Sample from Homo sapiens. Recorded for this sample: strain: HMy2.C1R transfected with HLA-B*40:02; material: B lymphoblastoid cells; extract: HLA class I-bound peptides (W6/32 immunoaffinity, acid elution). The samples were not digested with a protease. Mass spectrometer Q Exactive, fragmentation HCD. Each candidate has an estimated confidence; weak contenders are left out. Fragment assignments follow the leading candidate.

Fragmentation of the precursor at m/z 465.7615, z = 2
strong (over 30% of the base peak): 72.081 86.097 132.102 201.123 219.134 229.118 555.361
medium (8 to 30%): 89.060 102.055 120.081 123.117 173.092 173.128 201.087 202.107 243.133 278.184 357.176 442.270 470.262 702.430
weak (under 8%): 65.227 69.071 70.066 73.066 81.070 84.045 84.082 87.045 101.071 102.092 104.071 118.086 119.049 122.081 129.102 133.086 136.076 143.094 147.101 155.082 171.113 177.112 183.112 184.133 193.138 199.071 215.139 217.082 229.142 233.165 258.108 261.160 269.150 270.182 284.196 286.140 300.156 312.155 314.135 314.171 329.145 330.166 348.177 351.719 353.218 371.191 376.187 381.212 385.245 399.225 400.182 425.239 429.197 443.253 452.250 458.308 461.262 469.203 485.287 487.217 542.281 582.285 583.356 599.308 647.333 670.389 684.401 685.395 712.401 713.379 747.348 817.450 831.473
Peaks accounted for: 132.102 is y1, 219.134 is y2, 348.177 is y3, 461.262 is y4, 201.087 is b2, 300.156 is b3, 357.176 is b4, 470.262 is b5, 201.123 is y2-H2O, 330.166 is y3-H2O, 443.253 is y4-H2O, 452.250 is b5-H2O, 173.092 is a2, 442.270 is a5, 171.113 is int. GI, 199.071 is int. ES-H2O, 215.139 is int. IE-CO, 217.082 is int. ES, 229.118 is int. EV, 243.133 is int. IE, 270.182 is int. VGI, 284.196 is int. GII, 286.140 is int. EVG, 399.225 is int. EVGI, 72.081 is imm(V), 84.045 is imm(E-H2O), 86.097 is imm(L/I), 102.055 is imm(E)
Ranked matches:
1. AEVGIIESI, fairly high, 95%
Monoisotopic mass: 929.5070 Da | Precursor mass error: +1.6 ppm | Share of listed intensity explained: 60% | Cleavages seen: 7 of 8 | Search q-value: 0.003 | Protein: Structural maintenance of chromosomes protein 6 (SMC6, Q96SB8) | Species: Homo sapiens | Neutral mass: 929.508 Da | Order taken from the database: A1-E2